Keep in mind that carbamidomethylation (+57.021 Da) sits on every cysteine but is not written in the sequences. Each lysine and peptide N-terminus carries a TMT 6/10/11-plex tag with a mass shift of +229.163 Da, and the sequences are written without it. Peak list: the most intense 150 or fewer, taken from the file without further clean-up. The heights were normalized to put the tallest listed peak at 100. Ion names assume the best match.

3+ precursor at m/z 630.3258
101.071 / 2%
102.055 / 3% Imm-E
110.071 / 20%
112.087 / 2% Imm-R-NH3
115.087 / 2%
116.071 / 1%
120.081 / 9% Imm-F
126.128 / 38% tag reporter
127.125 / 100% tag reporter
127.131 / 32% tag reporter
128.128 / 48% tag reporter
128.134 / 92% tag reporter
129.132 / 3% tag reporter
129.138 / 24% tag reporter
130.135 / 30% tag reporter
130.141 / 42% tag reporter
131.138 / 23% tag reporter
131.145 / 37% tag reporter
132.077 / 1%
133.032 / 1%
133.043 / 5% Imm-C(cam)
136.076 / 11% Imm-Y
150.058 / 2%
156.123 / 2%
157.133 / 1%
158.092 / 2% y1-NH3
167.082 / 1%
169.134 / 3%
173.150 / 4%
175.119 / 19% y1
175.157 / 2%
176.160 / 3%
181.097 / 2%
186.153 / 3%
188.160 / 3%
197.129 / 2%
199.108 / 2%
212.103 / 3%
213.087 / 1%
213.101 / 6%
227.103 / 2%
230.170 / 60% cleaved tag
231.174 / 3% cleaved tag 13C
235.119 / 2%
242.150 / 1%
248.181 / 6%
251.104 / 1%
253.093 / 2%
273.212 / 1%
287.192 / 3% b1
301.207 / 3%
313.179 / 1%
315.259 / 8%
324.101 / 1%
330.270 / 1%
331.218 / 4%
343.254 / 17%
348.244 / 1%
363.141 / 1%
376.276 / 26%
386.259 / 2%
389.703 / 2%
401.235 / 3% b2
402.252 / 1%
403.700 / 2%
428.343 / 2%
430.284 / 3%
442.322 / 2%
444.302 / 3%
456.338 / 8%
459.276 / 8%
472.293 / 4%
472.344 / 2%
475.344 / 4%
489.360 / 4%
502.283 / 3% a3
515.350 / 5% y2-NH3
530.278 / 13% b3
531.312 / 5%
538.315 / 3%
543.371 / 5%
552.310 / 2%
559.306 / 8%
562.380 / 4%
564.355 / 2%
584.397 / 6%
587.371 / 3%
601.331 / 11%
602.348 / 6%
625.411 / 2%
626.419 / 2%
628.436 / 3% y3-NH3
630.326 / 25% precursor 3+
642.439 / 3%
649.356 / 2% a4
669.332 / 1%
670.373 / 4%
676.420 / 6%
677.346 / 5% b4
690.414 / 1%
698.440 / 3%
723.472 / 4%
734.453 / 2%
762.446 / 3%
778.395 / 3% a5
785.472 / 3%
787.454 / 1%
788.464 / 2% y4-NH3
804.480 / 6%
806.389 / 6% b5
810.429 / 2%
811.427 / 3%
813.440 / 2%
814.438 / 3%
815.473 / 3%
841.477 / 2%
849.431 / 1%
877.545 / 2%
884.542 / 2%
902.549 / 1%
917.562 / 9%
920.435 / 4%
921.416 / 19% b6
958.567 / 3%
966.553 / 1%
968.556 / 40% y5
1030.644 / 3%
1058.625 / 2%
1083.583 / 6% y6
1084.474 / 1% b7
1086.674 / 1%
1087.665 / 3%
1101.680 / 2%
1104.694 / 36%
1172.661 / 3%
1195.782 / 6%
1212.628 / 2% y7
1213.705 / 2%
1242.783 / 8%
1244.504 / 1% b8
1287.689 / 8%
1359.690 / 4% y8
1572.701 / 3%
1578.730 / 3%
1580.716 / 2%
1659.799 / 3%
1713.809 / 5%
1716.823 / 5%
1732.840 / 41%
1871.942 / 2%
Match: GNEFEDYCLKR
Confidence: 99%
Mods: only the fixed ones; Calculated mass: 1887.9555 Da; Explained intensity: 61%; Backbone bonds with an ion: 9 of 10; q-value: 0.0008; From protein: Probable ATP-dependent RNA helicase DDX6 (DDX6, P26196); Location: 95-105; Protein's organism: Homo sapiens; Neutral mass: 1887.956 Da; Residues the ladder does not order: L9-K10

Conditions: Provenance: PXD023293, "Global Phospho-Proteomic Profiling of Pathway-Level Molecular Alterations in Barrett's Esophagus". The sample originates from Homo sapiens. Proteins were cut into peptides with trypsin. The mass spectrometer used for acquisition was Q Exactive HF-X. Fragment m/z values are singly charged equivalents where a charge could be assigned, and as recorded otherwise.